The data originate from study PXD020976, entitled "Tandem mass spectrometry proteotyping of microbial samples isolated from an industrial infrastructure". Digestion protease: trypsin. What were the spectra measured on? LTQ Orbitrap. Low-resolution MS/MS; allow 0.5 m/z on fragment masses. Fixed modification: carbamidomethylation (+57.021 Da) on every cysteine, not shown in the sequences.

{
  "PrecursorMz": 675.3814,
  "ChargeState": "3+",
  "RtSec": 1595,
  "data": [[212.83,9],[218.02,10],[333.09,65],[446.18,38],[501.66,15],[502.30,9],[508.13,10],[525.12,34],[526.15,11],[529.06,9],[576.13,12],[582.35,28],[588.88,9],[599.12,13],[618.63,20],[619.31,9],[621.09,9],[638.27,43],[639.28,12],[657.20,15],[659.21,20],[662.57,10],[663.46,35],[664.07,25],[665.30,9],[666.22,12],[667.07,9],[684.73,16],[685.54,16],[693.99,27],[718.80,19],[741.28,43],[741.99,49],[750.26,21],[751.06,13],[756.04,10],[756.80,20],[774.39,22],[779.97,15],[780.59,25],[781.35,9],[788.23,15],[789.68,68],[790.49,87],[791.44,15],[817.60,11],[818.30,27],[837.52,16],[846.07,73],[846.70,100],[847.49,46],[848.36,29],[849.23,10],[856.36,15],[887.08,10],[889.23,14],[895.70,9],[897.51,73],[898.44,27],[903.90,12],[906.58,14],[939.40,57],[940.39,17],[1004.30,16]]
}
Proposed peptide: VLVNVLPLTADTENVIDAK (99%)
Formula: C90H154N22O30; Calculated monoisotopic mass: 2023.1201 Da; Precursor error: +1.1 ppm; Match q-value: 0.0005; Measured neutral mass: 2023.122 Da
Interpreted peaks:
212.83  b2
218.02  y2
333.09  y3
446.18  y4
508.13  b5-NH3
525.12  b5
526.15  b5 iso1
588.88  y11²⁺
618.63  b12²⁺
638.27  b6
639.28  b6 iso1
659.21  y6
693.99  y13²⁺
750.26  y14²⁺
788.23  y7
789.68  b15²⁺
837.52  b16-H2O²⁺
846.70  b16²⁺
889.23  y8
903.90  b17²⁺
906.58  y17²⁺
939.40  b18²⁺
1004.30  y9